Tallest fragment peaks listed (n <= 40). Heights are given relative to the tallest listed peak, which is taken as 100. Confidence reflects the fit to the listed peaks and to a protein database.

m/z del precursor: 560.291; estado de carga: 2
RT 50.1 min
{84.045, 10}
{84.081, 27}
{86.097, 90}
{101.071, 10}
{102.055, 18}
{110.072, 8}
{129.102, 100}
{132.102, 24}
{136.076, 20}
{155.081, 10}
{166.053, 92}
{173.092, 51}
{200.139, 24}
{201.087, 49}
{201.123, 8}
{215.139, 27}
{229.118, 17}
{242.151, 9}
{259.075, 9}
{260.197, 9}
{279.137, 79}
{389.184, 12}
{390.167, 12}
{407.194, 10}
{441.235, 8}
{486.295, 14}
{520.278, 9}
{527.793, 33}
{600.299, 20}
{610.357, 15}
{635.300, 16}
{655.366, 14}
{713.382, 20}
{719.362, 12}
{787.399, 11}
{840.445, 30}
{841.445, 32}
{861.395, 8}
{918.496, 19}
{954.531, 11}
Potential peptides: {"KEDQVIQLM[Oxidation]": "99%"}
Molecular formula: C47H82N12O17S
Monoisotopic mass: 1118.5642 Da
Bond coverage: 4 of 8
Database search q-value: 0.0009
Protein's organism: Homo sapiens
Neutral mass: 1118.567 Da
Fragment assignments:
{84.045, 10} imm. E-18
{84.081, 27} imm. K-17
{86.097, 90} imm. L/I
{101.071, 10} imm. Q
{102.055, 18} imm. E
{110.072, 8} none
{129.102, 100} none
{132.102, 24} none
{136.076, 20} none
{155.081, 10} none
{166.053, 92} y1
{173.092, 51} none
{200.139, 24} none
{201.087, 49} none
{201.123, 8} none
{215.139, 27} y2-64
{229.118, 17} none
{242.151, 9} none
{259.075, 9} none
{260.197, 9} none
{279.137, 79} y2
{389.184, 12} y3-18
{390.167, 12} y3-17
{407.194, 10} y3
{441.235, 8} none
{486.295, 14} none
{520.278, 9} y4
{527.793, 33} none
{600.299, 20} b5
{610.357, 15} none
{635.300, 16} none
{655.366, 14} none
{713.382, 20} b6
{719.362, 12} none
{787.399, 11} none
{840.445, 30} none
{841.445, 32} b7
{861.395, 8} none
{918.496, 19} none
{954.531, 11} b8

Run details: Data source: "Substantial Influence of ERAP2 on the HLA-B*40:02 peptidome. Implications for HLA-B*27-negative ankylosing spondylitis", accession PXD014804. The sample was prepared from Homo sapiens. Conditions of this sample: strain: HMy2.C1R transfected with HLA-B*40:02; material: B lymphoblastoid cells; extract: HLA class I-bound peptides (W6/32 immunoaffinity, acid elution). Keep in mind that nobody digested this sample with a protease before measuring it. Spectra were recorded on Q Exactive using HCD fragmentation.